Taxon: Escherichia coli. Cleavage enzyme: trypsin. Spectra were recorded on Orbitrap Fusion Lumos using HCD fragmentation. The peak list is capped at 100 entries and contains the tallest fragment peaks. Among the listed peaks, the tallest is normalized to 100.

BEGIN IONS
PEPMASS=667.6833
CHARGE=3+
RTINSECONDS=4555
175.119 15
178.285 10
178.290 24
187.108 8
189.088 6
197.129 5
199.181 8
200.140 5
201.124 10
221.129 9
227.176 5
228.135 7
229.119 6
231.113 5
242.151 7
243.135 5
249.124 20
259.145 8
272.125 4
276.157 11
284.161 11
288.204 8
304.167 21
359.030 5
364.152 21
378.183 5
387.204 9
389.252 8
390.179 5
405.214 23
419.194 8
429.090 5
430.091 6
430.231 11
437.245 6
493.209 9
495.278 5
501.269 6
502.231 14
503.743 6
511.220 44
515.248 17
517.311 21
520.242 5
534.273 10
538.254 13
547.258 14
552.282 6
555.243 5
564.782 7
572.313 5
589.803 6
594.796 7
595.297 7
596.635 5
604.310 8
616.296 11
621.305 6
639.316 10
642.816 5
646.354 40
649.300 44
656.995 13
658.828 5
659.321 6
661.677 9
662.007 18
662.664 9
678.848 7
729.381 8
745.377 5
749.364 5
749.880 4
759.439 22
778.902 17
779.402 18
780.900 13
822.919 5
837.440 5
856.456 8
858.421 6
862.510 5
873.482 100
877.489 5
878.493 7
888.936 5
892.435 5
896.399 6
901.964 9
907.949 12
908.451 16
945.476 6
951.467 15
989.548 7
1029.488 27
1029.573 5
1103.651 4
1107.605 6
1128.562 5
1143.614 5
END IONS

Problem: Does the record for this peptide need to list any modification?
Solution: None.

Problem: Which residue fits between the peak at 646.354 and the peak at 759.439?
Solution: Difference 113.085, in line with leucine or isoleucine (L/I) (residue mass 113.084).

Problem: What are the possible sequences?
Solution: TSLQADLENGVNLEQTIR, 99%

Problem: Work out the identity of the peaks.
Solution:
y_7: 873.482
y_5: 646.354
b_10: 1029.488
y_6: 759.439
y_4: 517.311
prec-17(3+): 662.007
y_1: 175.119
b_3-18: 284.161
b_4: 430.231
b_6: 616.296
prec-18(3+): 661.677
b_7: 729.381
y_3: 389.252
y_2: 288.204
y_7-17: 856.456
y_7(2+): 437.245
b_8: 858.421
b_5: 501.269
b_2: 189.088
y_9: 1029.573
b_11: 1128.562
y_10(2+): 572.313
y_10: 1143.614

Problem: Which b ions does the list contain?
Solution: b2, b4, b5, b6, b7, b8, b10 and b11.

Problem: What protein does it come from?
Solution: Formate acetyltransferase 1 (pflB, P09373), residues 202 to 219.

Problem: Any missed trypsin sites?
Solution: There are none.

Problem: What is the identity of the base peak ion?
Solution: m/z 873.482 is due to y_7, that is, the last 7 residues (NLEQTIR), charge 1+.